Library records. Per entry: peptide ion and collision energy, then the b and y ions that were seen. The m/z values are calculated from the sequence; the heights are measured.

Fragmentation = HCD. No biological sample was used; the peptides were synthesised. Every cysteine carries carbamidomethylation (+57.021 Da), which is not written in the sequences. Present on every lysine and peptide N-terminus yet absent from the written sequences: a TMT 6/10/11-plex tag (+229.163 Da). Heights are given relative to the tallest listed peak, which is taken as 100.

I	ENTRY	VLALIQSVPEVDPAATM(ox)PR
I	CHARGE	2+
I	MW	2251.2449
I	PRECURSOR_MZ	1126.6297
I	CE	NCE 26
#m/z	интенсивность	отнесение
272.1717	4	y2
329.2386	20	b1
419.2071	1	y3
442.3227	20	b2
513.3598	36	b3
520.2548	2	y4
591.2919	2	y5
626.4438	52	b4
739.5280	54	b5
759.3818	100	y7
867.5865	38	b6
874.4088	6	y8
954.6185	33	b7
973.4772	3	y9
1053.6869	40	b8
1102.5198	1	y10
1199.5725	72	y11
1279.7823	4	b10
1298.6409	9	y12
1378.8507	5	b11
1385.6730	19	y13
1493.8777	40	b12
1513.7316	19	y14
1626.8156	13	y15
1739.8997	7	y16
1810.9368	5	y17
1924.0209	4	y18
//

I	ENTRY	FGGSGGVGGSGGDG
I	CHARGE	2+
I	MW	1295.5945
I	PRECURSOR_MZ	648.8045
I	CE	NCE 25
#m/z	интенсивность	отнесение
191.0663	22	y2
248.0877	9	y3
305.1092	21	y4
377.2386	2	b1
392.1412	14	y5
434.2601	2	b2
449.1627	12	y6
491.2816	3	b3
506.1841	39	y7
578.3136	8	b4
605.2526	4	y8
635.3350	11	b5
662.2740	2	y9
692.3565	30	b6
719.2955	2	y10
791.4249	100	b7
848.4464	42	b8
905.4678	31	b9
992.4999	30	b10
1049.5214	12	b11
1106.5428	6	b12
//

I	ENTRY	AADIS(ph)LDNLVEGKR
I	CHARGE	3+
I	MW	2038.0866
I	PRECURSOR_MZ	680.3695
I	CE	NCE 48
#m/z	интенсивность	отнесение
175.1190	42	y1
295.2028	21	y3++
301.2073	35	b1
359.7241	4	y4++
372.2444	22	b2
409.2583	6	y5++
465.8003	6	y6++
487.2714	100	b3
522.8218	31	y7++
580.3353	1	y8++
589.3983	16	y3
600.3555	17	b4
636.8773	2	y9++
718.4409	9	y4
817.5093	10	y5
930.5934	3	y6
1044.6364	5	y7
1159.6632	3	y8
//

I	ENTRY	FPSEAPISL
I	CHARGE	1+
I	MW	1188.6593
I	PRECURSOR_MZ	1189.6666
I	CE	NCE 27
#m/z	интенсивность	отнесение
377.2386	36	b1
429.2708	17	y4
474.2914	4	b2
500.3079	3	y5
561.3234	6	b3
690.3660	45	b4
761.4031	100	b5
813.4352	50	y8
858.4559	4	b6
971.5400	24	b7
1058.5720	16	b8
//

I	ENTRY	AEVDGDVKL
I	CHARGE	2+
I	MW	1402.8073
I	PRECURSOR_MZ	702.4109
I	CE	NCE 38
#m/z	интенсивность	отнесение
301.2073	45	b1
430.2499	76	b2
489.3598	39	y2
529.3184	26	b3
588.4282	98	y3
636.8636	46	b8++
644.3453	100	b4
701.3668	9	b5
760.4766	65	y5
816.3937	97	b6
875.5035	24	y6
915.4621	19	b7
974.5720	17	y7
1103.6146	14	y8
//

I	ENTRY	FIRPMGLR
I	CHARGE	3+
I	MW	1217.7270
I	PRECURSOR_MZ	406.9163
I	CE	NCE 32
#m/z	интенсивность	отнесение
175.1190	33	y1
287.1625	14	y5++
288.2030	2	y2
323.7155	34	b3++
345.2245	21	y3
377.2386	35	b1
421.7551	7	y7++
437.7622	3	b5++
466.2729	28	b6++
476.2650	18	y4
490.3227	100	b2
522.8149	18	b7++
573.3177	68	y5
//

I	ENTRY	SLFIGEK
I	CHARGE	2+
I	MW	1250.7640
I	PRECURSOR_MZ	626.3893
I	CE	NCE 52
#m/z	интенсивность	отнесение
317.2022	100	b1
376.2757	18	y1
430.2863	58	b2
505.3183	3	y2
562.3398	14	y3
577.3547	23	b3
675.4238	4	y4
690.4388	2	b4
747.4603	1	b5
822.4922	1	y5
//